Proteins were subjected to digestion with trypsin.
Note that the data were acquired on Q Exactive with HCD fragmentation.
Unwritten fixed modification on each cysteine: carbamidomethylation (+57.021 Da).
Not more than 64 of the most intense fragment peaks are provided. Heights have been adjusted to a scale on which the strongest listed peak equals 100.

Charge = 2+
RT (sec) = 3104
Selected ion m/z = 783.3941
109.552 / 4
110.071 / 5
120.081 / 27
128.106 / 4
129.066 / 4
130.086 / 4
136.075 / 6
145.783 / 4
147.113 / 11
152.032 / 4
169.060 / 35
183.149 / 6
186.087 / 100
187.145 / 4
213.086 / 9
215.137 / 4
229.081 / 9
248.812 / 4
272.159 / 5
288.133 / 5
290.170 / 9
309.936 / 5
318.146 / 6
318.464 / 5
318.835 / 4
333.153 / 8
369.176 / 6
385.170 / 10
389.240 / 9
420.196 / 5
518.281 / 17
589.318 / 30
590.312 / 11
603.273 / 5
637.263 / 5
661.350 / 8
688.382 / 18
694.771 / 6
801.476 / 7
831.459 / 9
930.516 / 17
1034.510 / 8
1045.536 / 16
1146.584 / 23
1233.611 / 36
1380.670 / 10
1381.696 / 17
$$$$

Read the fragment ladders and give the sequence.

The precursor ion at m/z 783.3941 carries charge 2+, so its neutral mass is 1564.774 Da.

y series from the C-terminal end, starting value H2O + H+ (19.018):
y1 147.113: +128.095 = K
y2 290.170: +143.057 = E(+14.02)
y3 389.240: +99.070 = V
y4 518.281: +129.041 = E
y5 589.318: +71.037 = A
y6 688.382: +99.064 = V
y7 801.476: +113.094 = L/I
y8 930.516: +129.040 = E
y9 1045.536: +115.020 = D
y10 1146.584: +101.048 = T
y11 1233.611: +87.027 = S
y12 1380.670: +147.059 = F
The last y ion falls 185.11 short of MH+, which corresponds to possibly G + K (order not shown)

b ions, from the N-terminus, starting at a proton (1.007):
b2 186.087: +185.080 = possibly A + N, or G + Q (order not shown)
b3 333.153: +147.066 = F

Sequence with mass gaps: [185.080]FSTDELVAEVE(+14.02)K. Read L as L or I.

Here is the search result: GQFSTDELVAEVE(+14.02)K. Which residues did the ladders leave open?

GQ weighs 185.080, for the gap of 185.080.
Total: 1564.762 Da calculated, 1564.774 Da from the precursor.

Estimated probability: 0.90
Marked peaks:
ion	m/z
imm(F)	120.081
y1-NH3	130.086
y1	147.113
b2-NH3	169.060
b2	186.087
y2-H2O	272.159
y2	290.170
b3	333.153
y3	389.240
y4	518.281
y5	589.318
y6	688.382
y7	801.476
y8	930.516
y9	1045.536
y10	1146.584
y11	1233.611
y12	1380.670